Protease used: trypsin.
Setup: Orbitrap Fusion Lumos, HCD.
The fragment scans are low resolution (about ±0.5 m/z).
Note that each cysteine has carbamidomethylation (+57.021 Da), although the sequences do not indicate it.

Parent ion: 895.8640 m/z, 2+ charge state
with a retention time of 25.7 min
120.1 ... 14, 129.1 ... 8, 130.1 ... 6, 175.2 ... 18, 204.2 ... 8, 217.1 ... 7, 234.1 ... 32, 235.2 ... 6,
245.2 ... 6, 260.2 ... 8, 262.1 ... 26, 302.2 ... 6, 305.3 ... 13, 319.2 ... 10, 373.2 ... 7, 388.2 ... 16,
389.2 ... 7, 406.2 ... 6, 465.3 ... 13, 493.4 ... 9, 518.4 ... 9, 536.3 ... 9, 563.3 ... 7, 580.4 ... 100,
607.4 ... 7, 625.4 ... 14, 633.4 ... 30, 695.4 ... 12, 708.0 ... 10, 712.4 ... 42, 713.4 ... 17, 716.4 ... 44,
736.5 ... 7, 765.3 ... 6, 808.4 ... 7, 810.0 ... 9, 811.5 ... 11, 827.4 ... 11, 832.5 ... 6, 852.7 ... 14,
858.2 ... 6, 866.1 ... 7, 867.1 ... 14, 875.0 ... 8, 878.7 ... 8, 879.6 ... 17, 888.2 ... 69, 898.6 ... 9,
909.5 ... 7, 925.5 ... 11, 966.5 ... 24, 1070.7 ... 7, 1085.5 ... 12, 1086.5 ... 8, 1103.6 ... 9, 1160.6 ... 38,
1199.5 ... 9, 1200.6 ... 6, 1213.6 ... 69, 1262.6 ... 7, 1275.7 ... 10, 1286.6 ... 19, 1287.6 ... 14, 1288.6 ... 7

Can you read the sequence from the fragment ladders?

The precursor ion at m/z 895.8640 carries charge 2+, so its neutral mass is 1789.713 Da.

y series, read from the C-terminus, beginning at water plus a proton (19.018):
y2 204.2: +185.2 = a mass that would fit A + N, or G + K/Q
y3 305.3: +101.1 = T
y4 465.3: +160.0 = C(+57.02)
y5 625.4: +160.1 = C(+57.02)
y6 712.4: +87.0 = S
y7 811.5: +99.1 = V
y8 925.5: +114.0 = N
y9 1085.5: +160.0 = C(+57.02)
y10 1199.5: +114.0 = N
y11 1286.6: +87.1 = S
Subtract the last y ion from the whole peptide (MH+): 504.1 = an open gap

b ions, from the N-terminus, starting at a proton (1.007):
b2 262.1: +261.1 = a mass that would fit C(+57.02) + T, or F + N, or M(+15.99) + N
b3 319.2: +57.1 = G
b4 406.2: +87.0 = S

From b 406.2, y 1286.6 and the neutral mass: 98.9 = V

Result: [gap 261.1]GSVSNCNVSCCT[gap 185.2], incomplete where a mass is shown.

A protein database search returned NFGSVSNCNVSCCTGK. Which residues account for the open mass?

- NF: calculated 261.111, observed 261.1
- GK: calculated 185.116, observed 185.2
The whole peptide comes to 1789.718 Da, against 1789.713 measured.

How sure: 99%
Fragment assignments:
712.4  y6
234.1  a2
262.1  b2
1286.6  y11
713.4  y6 isotope
388.2  b4-H2O
120.1  imm F
625.4  y5
1287.6  y11 isotope
305.3  y3
465.3  y4
1085.5  y9
695.4  y6-NH3
925.5  y8
811.5  y7
319.2  b3
1199.5  y10
204.2  y2
129.1  y1-H2O
1086.5  y9 isotope
607.4  y5-H2O
302.2  b3-NH3
765.3  y14 2+
245.2  b2-NH3
406.2  b4
1200.6  y10 isotope